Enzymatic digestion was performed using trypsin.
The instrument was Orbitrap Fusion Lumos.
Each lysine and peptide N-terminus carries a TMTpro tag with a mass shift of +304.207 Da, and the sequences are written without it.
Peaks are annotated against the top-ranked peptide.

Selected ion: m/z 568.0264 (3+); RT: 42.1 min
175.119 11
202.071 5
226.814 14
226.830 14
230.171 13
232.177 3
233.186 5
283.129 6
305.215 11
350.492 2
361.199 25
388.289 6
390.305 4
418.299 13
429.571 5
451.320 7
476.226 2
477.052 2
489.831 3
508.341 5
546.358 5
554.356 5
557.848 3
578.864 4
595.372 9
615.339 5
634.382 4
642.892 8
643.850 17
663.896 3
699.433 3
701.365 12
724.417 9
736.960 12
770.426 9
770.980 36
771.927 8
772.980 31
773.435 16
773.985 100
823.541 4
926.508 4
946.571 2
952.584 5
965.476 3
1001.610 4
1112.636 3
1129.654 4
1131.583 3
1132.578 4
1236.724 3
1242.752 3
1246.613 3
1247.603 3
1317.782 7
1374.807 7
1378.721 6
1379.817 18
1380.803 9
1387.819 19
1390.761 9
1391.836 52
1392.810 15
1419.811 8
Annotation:
| m/z | ion |
|---|---|
| 451.320 | y1 |
| 508.341 | y2 |
| 595.372 | y3 |
| 724.417 | y4 |
| 578.864 | y5^2 |
| 642.892 | y6^2 |
| 418.299 | b1 |
| 546.358 | b2 |
| 489.831 | b3^2 |
| 554.356 | b4^2 |
| 634.382 | y6-NH3^2 |
| 390.305 | a1 |
| 305.215 | cleaved tag |
Potential peptides:
  IQKESGK: 90%
Elemental formula: C57[13C]21H135N13[15N]6O21 | Error: -1.9 ppm | Intensity explained: 13% | Cleavages seen: 6 of 6 | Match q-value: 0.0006 | Observed mass: 1701.057 Da | Stretches of unproven order: none